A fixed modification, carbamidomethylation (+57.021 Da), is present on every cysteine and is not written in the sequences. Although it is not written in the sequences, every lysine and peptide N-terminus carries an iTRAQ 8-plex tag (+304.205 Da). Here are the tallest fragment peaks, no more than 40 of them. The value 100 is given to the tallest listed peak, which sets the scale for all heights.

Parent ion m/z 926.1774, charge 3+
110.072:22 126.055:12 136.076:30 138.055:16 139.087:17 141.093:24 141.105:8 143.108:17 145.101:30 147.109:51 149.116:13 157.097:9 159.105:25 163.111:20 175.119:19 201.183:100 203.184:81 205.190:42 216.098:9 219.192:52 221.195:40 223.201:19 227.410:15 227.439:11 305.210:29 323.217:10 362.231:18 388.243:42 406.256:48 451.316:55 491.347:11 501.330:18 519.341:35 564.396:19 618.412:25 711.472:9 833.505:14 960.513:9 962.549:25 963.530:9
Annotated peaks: 451.316 y(1), 564.396 y(2), 711.472 y(3), 406.256 b(1), 519.341 b(2), 618.412 b(3), 833.505 b(5), 962.549 b(6), 963.530 y(10)-H2O^2, 501.330 b(2)-H2O, 491.347 a(2), 136.076 imm. Y, 305.210 cleaved tag
Ranked matches:
1. TIVTNEYMKDDFFIK (confidence 99%)
Modified residues: only the fixed ones | Formula: C107[13C]21H202N27[15N]3O35S | Monoisotopic mass: 2775.5285 Da | Mass error: -6.5 ppm | Backbone bonds with an ion: 8 of 14 | Taxon: Capra hircus | Observed mass: 2775.510 Da

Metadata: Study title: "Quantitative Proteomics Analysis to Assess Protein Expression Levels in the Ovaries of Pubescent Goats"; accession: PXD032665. Sample source (organism): Capra hircus. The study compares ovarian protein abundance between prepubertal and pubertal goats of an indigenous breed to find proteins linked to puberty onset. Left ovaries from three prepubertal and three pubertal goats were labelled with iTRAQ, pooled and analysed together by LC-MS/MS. Recorded for this sample: strain: Anhui white goat; material: ovary; itraq mix: prepubertal and pubertal ovaries. Proteolysis was carried out with trypsin. Acquisition instrument: Q Exactive HF.